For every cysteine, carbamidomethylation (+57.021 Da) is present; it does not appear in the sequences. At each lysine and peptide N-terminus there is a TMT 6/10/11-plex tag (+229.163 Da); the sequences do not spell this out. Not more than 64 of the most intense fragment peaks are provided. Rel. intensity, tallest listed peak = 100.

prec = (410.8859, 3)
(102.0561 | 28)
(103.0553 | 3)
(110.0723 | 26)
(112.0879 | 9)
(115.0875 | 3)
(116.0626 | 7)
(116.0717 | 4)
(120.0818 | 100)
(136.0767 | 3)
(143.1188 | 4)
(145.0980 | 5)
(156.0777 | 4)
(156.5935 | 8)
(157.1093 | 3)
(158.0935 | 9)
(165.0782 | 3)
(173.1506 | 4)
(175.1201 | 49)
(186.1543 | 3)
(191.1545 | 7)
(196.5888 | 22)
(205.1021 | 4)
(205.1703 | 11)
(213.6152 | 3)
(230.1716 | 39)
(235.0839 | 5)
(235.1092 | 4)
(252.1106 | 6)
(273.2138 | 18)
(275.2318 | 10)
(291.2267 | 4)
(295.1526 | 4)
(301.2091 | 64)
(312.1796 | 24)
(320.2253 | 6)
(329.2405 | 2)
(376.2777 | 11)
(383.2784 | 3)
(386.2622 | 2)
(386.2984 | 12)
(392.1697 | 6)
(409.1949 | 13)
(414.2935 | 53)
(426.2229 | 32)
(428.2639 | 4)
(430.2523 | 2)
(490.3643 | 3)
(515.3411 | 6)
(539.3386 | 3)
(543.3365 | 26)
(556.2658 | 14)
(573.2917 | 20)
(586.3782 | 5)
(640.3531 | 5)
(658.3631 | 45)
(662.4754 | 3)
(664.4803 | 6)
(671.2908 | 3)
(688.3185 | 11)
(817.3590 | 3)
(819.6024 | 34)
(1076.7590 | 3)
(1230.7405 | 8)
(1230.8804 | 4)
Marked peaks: 120.0818: immonium F; 301.2091: b1; 414.2935: b2; 175.1201: y1; 658.3631: b4; 230.1716: tag ion; 426.2229: y3; 102.0561: immonium E; 110.0723: immonium H; 543.3365: b3; 312.1796: y2; 573.2917: y4; 273.2138: a1; 556.2658: y4-NH3; 409.1949: y3-NH3; 386.2984: a2; 688.3185: y5; 158.0935: y1-NH3; 112.0879: immonium R-NH3; 156.5935: y2++; 515.3411: a3; 252.1106: internal NH; 640.3531: b4-H2O; 295.1526: y2-NH3; 205.1021: y3-NH3++; 671.2908: y5-NH3; 213.6152: y3++; 817.3590: y6; 157.1093: y1-H2O
Putative peptide: ALEDFNHR, 99%
Modifications: only the fixed ones; Chemical formula: C51[13C]4H84N15[15N]O16; Error: +0.2 ppm; Backbone bonds with an ion: 7 of 7; Species: Cupriavidus necator; Observed mass: 1229.636 Da

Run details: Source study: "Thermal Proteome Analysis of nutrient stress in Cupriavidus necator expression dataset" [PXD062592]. The material is from Cupriavidus necator H16. Enzyme: trypsin. The instrument used was Q Exactive. Peaks come from MaxQuant's processed lists, in which most multiply charged fragments are given as 1+.